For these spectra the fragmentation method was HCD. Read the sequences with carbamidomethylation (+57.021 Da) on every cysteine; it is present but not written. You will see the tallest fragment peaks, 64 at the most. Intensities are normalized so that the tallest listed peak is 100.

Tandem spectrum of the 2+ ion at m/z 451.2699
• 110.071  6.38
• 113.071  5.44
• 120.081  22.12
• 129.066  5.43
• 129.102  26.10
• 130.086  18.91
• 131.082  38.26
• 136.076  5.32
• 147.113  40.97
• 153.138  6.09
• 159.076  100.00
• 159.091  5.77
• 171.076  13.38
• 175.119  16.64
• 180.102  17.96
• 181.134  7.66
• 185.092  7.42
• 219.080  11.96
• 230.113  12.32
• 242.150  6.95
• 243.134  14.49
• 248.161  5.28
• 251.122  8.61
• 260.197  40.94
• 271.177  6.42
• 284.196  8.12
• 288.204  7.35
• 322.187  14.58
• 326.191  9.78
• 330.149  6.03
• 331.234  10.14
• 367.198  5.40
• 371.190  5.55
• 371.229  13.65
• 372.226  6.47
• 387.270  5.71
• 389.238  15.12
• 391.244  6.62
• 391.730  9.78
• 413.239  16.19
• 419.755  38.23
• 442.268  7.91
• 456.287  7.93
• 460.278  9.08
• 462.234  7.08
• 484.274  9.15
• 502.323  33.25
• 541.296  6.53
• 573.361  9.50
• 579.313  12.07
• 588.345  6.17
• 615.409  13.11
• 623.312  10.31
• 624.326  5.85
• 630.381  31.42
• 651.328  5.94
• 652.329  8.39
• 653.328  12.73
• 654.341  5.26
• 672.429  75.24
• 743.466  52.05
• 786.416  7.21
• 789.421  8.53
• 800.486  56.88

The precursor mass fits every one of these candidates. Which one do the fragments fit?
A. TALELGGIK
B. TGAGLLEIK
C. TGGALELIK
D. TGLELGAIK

It is B, TGAGLLEIK. b and y ions matched to peaks: 3 for A, 10 for B, 7 for C and 7 for D.

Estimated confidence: near certain
Peak assignments: 147.113 -> y1, 260.197 -> y2, 389.238 -> y3, 502.323 -> y4, 615.409 -> y5, 672.429 -> y6, 743.466 -> y7, 800.486 -> y8, 159.076 -> b2, 230.113 -> b3, 129.102 -> y1-H2O, 130.086 -> y1-NH3, 371.229 -> y3-H2O, 131.082 -> a2, 442.268 -> precursor-H2O(2+), 129.066 -> internal GA, 242.150 -> internal AGL, 243.134 -> internal LE, 284.196 -> internal GLL, 413.239 -> internal GLLE